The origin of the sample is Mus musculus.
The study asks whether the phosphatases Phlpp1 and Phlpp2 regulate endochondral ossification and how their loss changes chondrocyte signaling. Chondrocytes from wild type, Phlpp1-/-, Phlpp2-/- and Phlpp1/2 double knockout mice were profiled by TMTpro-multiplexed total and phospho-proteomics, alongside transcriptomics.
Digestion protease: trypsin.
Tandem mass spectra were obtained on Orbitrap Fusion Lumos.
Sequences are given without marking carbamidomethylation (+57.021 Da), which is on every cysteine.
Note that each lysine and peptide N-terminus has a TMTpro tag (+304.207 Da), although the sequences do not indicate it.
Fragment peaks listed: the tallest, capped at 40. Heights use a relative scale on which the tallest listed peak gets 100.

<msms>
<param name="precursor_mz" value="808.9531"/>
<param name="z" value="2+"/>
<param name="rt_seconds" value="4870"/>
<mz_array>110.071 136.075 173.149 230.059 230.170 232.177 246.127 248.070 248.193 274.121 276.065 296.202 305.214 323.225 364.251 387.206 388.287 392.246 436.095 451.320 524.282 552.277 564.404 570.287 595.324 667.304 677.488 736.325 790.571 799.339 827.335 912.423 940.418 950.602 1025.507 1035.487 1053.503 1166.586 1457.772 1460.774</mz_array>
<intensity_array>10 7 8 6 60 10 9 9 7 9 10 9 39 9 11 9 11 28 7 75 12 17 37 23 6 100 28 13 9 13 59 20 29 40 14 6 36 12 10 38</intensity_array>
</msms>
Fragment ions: y1 (451.320) | y2 (564.404) | y3 (677.488) | y5 (950.602) | b3 (667.304) | b5 (940.418) | b6 (1053.503) | b7 (1166.586) | b4-H2O (736.325) | b6-H2O (1035.487) | a1 (392.246) | a5 (912.423) | a6 (1025.507) | int(SC-H2O) (230.059) | int(SC) (248.070) | int(SW) (274.121) | int(SWL) (387.206) | whole tag (305.214)
Proposed sequence: DSCSWLLK
P(correct): 0.90
Mass error: +1.7 ppm; Cleavages seen: 4 of 7; From protein: Interferon-induced GTP-binding protein Mx2 (Mx2, Q9WVP9); Protein positions: 617-624; Taxon: Mus musculus; Residues whose order the peaks leave open: D1-C3, S4-W5